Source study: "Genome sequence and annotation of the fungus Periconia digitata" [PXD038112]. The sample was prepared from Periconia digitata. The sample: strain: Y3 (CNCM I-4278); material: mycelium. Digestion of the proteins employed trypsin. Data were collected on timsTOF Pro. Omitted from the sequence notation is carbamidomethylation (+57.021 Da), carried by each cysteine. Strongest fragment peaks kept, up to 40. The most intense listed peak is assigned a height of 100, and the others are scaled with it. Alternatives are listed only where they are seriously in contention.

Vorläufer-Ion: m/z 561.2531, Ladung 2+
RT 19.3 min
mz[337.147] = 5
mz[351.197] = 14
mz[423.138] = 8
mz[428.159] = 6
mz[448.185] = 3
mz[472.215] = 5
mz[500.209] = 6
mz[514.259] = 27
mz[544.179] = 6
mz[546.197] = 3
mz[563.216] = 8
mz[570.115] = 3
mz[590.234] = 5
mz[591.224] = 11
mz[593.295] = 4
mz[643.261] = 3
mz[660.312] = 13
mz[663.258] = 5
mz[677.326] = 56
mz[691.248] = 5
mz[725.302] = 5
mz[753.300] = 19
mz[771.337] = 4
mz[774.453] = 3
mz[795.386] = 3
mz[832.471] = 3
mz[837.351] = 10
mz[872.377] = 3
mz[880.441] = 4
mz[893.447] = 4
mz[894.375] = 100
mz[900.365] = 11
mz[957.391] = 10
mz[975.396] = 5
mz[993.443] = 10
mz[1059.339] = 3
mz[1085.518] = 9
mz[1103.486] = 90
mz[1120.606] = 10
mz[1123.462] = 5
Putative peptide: QVGCYYFGK
Match probability: 99%
Other candidates: none close
Mods: only the fixed ones
Intensity explained: 57%
Bond coverage: 7 of 8
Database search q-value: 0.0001
Source protein: Uncharacterized protein (PDIGIT_LOCUS15482, A0A9W4XZE0)
Order taken from the database: F7-G8
What each peak is: 351.197 [y3], 428.159 [b4-NH3], 514.259 [y4], 544.179 [internal-GCYY], 590.234 [b5-H2O], 591.224 [b5-NH3], 677.326 [y5], 753.300 [b6-H2O], 837.351 [y6], 894.375 [y7], 900.365 [b7-H2O], 957.391 [b8-H2O], 975.396 [b8], 993.443 [y8]